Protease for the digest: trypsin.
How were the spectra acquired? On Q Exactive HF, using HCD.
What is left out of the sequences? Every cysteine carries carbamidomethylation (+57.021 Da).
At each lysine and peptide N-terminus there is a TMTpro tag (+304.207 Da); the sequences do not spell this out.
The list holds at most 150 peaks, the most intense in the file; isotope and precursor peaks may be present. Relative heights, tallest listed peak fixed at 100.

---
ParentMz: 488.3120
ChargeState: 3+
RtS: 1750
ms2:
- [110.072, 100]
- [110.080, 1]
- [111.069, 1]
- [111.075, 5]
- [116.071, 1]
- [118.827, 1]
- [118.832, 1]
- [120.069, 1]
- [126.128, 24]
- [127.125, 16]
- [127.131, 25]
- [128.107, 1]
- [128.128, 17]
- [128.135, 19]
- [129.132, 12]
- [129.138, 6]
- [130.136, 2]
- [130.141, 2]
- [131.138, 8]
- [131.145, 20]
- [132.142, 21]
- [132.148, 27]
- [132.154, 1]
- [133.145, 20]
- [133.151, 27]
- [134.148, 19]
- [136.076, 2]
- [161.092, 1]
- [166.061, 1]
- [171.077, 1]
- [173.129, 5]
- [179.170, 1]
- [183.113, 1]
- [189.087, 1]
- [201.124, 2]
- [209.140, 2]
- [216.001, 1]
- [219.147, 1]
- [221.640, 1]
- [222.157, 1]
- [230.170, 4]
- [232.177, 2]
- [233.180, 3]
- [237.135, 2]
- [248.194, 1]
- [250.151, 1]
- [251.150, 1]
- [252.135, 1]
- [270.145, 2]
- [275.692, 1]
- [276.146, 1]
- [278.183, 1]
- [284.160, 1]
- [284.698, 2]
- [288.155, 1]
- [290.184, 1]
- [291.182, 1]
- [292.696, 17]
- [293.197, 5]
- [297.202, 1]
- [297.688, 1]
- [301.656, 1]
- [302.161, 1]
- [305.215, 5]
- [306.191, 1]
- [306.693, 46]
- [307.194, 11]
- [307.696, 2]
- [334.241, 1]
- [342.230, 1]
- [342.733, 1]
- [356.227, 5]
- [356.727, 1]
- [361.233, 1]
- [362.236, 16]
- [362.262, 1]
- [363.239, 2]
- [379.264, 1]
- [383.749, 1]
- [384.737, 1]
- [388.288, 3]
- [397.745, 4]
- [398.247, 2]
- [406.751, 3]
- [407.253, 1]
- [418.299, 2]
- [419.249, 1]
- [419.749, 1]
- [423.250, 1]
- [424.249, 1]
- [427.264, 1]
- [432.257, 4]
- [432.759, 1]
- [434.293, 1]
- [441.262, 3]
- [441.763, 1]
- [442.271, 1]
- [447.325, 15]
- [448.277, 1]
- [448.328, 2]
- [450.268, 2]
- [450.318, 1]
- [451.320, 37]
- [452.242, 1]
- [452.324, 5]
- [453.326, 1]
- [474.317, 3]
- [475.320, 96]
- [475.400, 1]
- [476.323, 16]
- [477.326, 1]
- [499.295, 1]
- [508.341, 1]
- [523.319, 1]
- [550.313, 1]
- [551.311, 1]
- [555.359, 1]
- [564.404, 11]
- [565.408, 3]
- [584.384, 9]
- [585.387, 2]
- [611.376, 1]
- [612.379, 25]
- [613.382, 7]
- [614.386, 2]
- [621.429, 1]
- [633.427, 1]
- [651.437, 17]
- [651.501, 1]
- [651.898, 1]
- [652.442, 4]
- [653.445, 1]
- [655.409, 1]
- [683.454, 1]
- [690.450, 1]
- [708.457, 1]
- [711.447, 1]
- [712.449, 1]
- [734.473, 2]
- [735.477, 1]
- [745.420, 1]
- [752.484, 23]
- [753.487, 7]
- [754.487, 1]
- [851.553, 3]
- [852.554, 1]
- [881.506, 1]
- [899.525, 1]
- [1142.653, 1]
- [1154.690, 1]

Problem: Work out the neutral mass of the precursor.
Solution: 1461.914 Da, the result of (m/z minus 1.00728) times 3.

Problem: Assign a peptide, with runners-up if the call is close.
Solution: GLHVTSIK
Probability correct: 0.99

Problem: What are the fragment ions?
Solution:
| m/z | ion |
|---|---|
| 451.320 | y1+ |
| 564.404 | y2+ |
| 651.437 | y3+ |
| 752.484 | y4+ |
| 851.553 | y5+ |
| 362.236 | b1+ |
| 475.320 | b2+ |
| 612.379 | b3+ |
| 306.693 | b3++ |
| 711.447 | b4+ |
| 356.227 | b4++ |
| 406.751 | b5++ |
| 899.525 | b6+ |
| 450.268 | b6++ |
| 434.293 | y1-NH3+ |
| 633.427 | y3-H2O+ |
| 734.473 | y4-H2O+ |
| 297.688 | b3-H2O++ |
| 397.745 | b5-H2O++ |
| 441.262 | b6-H2O++ |
| 334.241 | a1+ |
| 447.325 | a2+ |
| 584.384 | a3+ |
| 683.454 | a4+ |
| 161.092 | internal-TS-CO |
| 171.077 | internal-TS-H2O |
| 173.129 | internal-VT-CO |
| 183.113 | internal-VT-H2O |
| 189.087 | internal-TS |
| 201.124 | internal-VT |
| 209.140 | internal-HV-CO |
| 237.135 | internal-HV |
| 251.150 | internal-LH |
| 270.145 | internal-VTS-H2O |
| 288.155 | internal-VTS |
| 110.072 | immonium H |
| 305.215 | whole tag |
| 126.128 | tag reporter |
| 127.125 | tag reporter |
| 127.131 | tag reporter |
| 128.128 | tag reporter |
| 128.135 | tag reporter |
| 129.132 | tag reporter |
| 129.138 | tag reporter |
| 130.136 | tag reporter |
| 130.141 | tag reporter |
| 131.138 | tag reporter |
| 131.145 | tag reporter |
| 132.142 | tag reporter |
| 132.148 | tag reporter |
| 132.154 | tag reporter |
| 133.145 | tag reporter |
| 133.151 | tag reporter |
| 134.148 | tag reporter |
| 111.075 | immonium H isotope |
| 307.194 | b3++ isotope |
| 307.696 | b3++ 2nd isotope |
| 356.727 | b4++ isotope |
| 363.239 | b1+ isotope |
| 398.247 | b5-H2O++ isotope |
| 407.253 | b5++ isotope |
| 441.763 | b6-H2O++ isotope |
| 448.328 | a2+ isotope |
| 452.324 | y1+ isotope |
| 453.326 | y1+ 2nd isotope |
| 476.323 | b2+ isotope |
| 477.326 | b2+ 2nd isotope |
| 565.408 | y2+ isotope |
| 585.387 | a3+ isotope |
| 613.382 | b3+ isotope |
| 614.386 | b3+ 2nd isotope |
| 652.442 | y3+ isotope |
| 653.445 | y3+ 2nd isotope |
| 712.449 | b4+ isotope |
| 735.477 | y4-H2O+ isotope |
| 753.487 | y4+ isotope |
| 754.487 | y4+ 2nd isotope |
| 852.554 | y5+ isotope |

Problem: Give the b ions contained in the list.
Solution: b1, b2, b3, b4, b5 and b6.

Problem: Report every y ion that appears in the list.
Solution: y1, y2, y3, y4 and y5.